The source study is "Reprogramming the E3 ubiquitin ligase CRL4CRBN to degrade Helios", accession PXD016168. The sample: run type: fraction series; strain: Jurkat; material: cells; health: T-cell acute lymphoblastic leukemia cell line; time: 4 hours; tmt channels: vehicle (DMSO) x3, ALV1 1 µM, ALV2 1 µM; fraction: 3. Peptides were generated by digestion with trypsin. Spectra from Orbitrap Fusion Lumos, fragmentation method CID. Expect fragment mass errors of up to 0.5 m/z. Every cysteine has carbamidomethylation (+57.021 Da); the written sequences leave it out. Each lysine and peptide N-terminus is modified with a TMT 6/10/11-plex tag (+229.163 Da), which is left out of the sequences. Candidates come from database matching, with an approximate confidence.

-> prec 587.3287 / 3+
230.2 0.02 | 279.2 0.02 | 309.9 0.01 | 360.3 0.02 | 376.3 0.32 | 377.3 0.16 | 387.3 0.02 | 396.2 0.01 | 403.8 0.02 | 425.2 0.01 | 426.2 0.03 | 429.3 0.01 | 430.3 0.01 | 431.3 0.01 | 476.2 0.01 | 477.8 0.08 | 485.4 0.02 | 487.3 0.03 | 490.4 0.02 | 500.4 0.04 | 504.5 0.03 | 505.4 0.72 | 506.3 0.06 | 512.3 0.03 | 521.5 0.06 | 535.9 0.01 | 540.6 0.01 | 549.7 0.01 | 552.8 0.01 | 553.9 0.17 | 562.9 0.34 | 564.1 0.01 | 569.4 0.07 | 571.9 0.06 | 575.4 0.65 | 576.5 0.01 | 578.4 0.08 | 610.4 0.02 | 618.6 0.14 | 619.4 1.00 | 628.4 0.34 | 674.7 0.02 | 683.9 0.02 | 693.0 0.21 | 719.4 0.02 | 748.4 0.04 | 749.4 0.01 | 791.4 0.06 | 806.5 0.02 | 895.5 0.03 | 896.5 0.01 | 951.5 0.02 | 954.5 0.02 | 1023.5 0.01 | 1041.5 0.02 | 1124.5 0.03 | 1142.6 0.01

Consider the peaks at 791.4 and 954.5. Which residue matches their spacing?
The difference is 163.1, which corresponds to tyrosine (Y), residue mass 163.1.

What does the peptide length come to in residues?
Peptide length = 11 residues.

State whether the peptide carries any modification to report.
None.

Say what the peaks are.
376.3 y1, 505.4 y2, 618.6 y3, 719.4 y4, 806.5 y5, 578.4 y8(2+), 791.4 b5, 954.5 b6, 477.8 b6(2+), 521.5 b7(2+), 571.9 b8(2+), 628.4 b9(2+), 693.0 b10(2+), 487.3 y2-18, 951.5 y6-18, 569.4 y8-18(2+), 512.3 b7-18(2+), 1124.5 b8-18, 562.9 b8-18(2+), 619.4 b9-18(2+), 506.3 y2 isotope

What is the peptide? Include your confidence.
MPFSVYSTLEK
Chance of being right: 99%